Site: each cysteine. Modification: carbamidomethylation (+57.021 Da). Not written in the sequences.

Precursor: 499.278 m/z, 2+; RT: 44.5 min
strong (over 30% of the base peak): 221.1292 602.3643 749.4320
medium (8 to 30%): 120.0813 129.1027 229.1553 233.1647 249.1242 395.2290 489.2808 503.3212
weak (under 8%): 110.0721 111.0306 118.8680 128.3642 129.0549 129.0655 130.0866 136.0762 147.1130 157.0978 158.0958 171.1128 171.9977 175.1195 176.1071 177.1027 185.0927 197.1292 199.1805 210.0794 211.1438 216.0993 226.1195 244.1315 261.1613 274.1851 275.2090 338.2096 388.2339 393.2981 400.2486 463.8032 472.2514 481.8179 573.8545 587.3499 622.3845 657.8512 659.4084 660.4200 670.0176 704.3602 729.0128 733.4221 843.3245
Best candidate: TFFITNVR 0.99
Modified residues: none
Formula: C47H72N12O12
Calculated monoisotopic mass: 996.5393 Da
Protein match: BBSome complex member BBS5 (BBS5, Q8N3I7)
Location: 179-186
Fragment annotation:
120.0813	immonium F
175.1195	y_1
216.0993	TN internal
221.1292	a_2
233.1647	FI-28 internal
249.1242	b_2
261.1613	FI internal
274.1851	y_2
388.2339	y_3
472.2514	y_4-17
489.2808	y_4
602.3643	y_5
749.4320	y_6

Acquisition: The sample is from Homo sapiens. The data were collected using HCD fragmentation.